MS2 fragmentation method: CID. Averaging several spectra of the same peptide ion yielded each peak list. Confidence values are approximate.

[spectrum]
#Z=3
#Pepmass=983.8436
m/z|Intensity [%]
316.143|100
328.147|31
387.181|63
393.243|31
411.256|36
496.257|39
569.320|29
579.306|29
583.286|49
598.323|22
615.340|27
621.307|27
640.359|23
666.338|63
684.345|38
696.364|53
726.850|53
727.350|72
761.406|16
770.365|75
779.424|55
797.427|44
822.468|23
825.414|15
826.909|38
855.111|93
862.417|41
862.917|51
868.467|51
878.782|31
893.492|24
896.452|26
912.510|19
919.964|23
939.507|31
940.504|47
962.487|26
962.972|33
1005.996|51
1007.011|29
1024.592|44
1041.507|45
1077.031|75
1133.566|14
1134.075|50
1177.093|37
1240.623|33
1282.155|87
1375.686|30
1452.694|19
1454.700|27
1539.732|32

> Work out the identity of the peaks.
ion	m/z
b3+	316.143
b4+	387.181
internal PLSL	411.256
y4+	496.257
b6-H2O+	579.306
y5+	583.286
b7-H2O+	666.338
b7+	684.345
y6+	696.364
y14++	726.850
y14++ iso1	727.350
y15++	770.365
b8-H2O+	779.424
b8+	797.427
y7+	825.414
y16++	826.909
y17++	862.417
y17++ iso1	862.917
b9+	868.467
y27+++	878.782
y8+	896.452
b10+	939.507
y19++	962.487
y20++	1005.996
y21++	1041.507
y22++	1077.031
y23++	1133.566
y24++	1177.093
y12+	1240.623
y26++	1282.155
y14+	1452.694
y15+	1539.732

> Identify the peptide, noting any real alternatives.
SLDAPLSLAASSLAISPDGSISAELSHPSR, 0.99